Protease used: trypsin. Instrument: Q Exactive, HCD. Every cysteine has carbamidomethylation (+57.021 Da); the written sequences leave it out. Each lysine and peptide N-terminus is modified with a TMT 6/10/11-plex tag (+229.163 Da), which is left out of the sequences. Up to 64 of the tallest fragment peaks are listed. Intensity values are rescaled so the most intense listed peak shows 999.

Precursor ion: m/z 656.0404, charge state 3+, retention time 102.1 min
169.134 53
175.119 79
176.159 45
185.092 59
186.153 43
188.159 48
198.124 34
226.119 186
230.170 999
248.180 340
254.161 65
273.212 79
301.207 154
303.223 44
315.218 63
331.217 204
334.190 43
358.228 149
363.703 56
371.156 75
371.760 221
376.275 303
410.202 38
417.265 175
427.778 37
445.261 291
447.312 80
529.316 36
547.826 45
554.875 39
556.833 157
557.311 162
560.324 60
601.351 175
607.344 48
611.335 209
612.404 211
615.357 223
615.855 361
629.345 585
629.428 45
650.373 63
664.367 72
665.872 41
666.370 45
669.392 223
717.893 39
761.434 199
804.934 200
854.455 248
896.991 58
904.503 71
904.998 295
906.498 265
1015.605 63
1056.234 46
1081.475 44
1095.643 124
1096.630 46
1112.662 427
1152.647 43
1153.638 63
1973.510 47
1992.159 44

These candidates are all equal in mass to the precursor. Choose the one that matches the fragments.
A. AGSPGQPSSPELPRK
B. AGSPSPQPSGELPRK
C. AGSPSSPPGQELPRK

B, namely AGSPSPQPSGELPRK. Per candidate, the matched b and y ions number 9 for A, 14 for B and 11 for C.

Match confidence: 0.99
Peak identities: 230.17 intact tag, 629.35 b5, 1112.66 y8, 376.28 y1, 445.26 b3, 854.46 b7, 669.39 y10++, 371.76 y4++, 612.40 y3-NH3, 611.34 b5-H2O, 761.43 y12++, 226.12 int. PQ, 601.35 a5, 417.27 a3, 556.83 y8++, 301.21 b1, 358.23 b2, 1095.64 y8-NH3, 273.21 a1, 371.16 int. PSGE, 254.16 int. PR, 650.37 p-NH3+++, 1015.61 y7, 315.22 y3++, 185.09 int. SP, 629.43 y3, 547.83 y8-H2O++, 410.20 int. PSPQ, 198.12 int. PQ-CO